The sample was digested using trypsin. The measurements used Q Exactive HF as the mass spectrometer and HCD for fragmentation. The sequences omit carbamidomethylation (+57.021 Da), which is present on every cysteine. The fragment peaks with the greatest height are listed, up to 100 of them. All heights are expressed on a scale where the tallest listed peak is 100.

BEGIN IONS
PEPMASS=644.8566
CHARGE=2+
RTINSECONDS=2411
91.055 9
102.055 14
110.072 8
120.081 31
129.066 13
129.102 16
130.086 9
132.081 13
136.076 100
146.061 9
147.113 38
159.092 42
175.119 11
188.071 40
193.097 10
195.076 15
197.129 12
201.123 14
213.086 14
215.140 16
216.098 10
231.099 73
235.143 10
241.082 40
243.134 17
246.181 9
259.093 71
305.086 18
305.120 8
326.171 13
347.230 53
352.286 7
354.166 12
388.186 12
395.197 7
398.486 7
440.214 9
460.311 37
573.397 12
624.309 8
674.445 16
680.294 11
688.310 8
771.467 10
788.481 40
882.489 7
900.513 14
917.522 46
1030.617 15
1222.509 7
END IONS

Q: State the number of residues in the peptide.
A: Residues: 11.

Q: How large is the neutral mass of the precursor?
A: The value is 1287.699 Da, the product of (m/z − 1.00728) and 2.

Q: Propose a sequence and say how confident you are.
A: {"EEIENTILTVK": "99%"}

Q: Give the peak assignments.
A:
- 231.099: a2
- 259.093: b2
- 347.230: y3
- 917.522: y8
- 241.082: b2-H2O
- 788.481: y7
- 147.113: y1
- 460.311: y4
- 243.134: int(EI)
- 674.445: y6
- 129.102: y1-H2O
- 215.140: int(TI)
- 1030.617: y9
- 102.055: a1
- 201.123: int(TV)
- 900.513: y8-NH3
- 573.397: y5
- 354.166: b3-H2O
- 197.129: int(TI-H2O)
- 771.467: y7-NH3
- 216.098: int(NT)
- 246.181: y2
- 130.086: y1-NH3

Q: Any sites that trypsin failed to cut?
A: No site was missed.

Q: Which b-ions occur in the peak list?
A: b2.